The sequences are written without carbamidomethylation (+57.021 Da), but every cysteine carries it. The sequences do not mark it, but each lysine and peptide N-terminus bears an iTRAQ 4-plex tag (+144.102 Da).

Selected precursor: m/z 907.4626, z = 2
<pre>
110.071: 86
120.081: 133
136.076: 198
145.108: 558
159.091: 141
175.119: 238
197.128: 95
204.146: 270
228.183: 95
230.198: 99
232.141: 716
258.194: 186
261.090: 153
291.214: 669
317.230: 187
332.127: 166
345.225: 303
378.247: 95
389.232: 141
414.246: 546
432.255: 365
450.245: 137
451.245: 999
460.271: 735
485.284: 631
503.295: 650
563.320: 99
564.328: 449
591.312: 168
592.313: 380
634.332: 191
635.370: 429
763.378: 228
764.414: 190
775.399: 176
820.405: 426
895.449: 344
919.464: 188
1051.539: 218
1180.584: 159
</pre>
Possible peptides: {"SISAMEGVMEALCK": 0.99}
Modifications: only the fixed ones | Chemical formula: C70[13C]6H132N18[15N]2O24S3 | Error: +4.4 ppm | Cleavages seen: 13 of 13 | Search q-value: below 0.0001 | Neutral mass: 1812.911 Da | Order not shown by the fragments: none
Ions assigned:
451.25  y2
232.14  b1
291.21  y1
503.30  b4
485.28  b4-18
145.11  tag ion
414.25  b3-18
564.33  y3
635.37  y4
820.41  b7
432.26  b3
895.45  y6
345.23  b2
204.15  a1
763.38  b6
1051.54  y8
634.33  b5
764.41  y5
919.46  b8
317.23  a2
332.13  internal-AME
1180.58  y9
261.09  internal-ME

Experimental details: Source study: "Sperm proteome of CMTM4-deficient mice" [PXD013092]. Origin (species): Mus musculus. Protease used: trypsin. These spectra were measured on Q Exactive.